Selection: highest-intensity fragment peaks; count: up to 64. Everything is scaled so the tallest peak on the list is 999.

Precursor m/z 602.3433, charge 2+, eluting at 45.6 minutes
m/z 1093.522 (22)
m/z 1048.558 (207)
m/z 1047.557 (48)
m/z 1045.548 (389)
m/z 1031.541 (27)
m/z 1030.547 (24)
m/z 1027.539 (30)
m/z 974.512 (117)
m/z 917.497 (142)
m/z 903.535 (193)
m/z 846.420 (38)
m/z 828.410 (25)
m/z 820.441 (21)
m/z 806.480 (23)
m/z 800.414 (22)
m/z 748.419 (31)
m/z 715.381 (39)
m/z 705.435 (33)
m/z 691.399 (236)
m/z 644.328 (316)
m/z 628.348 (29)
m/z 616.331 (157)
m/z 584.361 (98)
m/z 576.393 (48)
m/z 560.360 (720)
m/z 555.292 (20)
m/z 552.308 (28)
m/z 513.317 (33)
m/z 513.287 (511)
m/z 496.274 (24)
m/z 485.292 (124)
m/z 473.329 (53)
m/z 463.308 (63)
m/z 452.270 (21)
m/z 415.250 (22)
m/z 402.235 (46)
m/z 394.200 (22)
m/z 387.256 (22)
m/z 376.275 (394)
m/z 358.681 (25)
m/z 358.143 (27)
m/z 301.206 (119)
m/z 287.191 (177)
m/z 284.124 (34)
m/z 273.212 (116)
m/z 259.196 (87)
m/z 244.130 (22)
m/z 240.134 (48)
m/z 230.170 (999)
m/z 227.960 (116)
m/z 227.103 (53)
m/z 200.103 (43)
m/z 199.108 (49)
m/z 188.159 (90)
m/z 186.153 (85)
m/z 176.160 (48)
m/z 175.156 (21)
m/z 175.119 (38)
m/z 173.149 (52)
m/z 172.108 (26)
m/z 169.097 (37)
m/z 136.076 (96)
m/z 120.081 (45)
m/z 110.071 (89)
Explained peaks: [(230.170, "whole tag"), (560.360, "y3+"), (513.287, "b3+"), (376.275, "y1+"), (644.328, "b4+"), (691.399, "y4+"), (287.191, "b1+"), (616.331, "a4+"), (917.497, "y6+"), (485.292, "a3+"), (259.196, "a1+"), (463.308, "y2+"), (227.103, "internal-PE"), (199.108, "internal-PE-CO"), (358.143, "internal-PEM"), (828.410, "b6+"), (800.414, "a6+"), (820.441, "y5+")]
Peptide: (tmt)-GPEMPSK(tmt)
Assignment confidence: almost certain
Next best: n/a
Molecular formula: C47[13C]8H92N10[15N]2O15S | Precursor mass error: -1.2 ppm | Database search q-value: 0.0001 | Precursor neutral mass: 1202.672 Da

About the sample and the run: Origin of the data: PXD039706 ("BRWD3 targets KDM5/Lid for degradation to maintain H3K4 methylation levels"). The sample under study is from Drosophila melanogaster. The sample: material: embryos; time: 18-24 h after egg laying; extract: anti-HA immunoprecipitation; mixed conditions: BRWD3-HA IP and Oregon-R control IP, 3 replicates each. Digestion of the proteins employed trypsin. Run on Orbitrap Fusion, fragmented with HCD.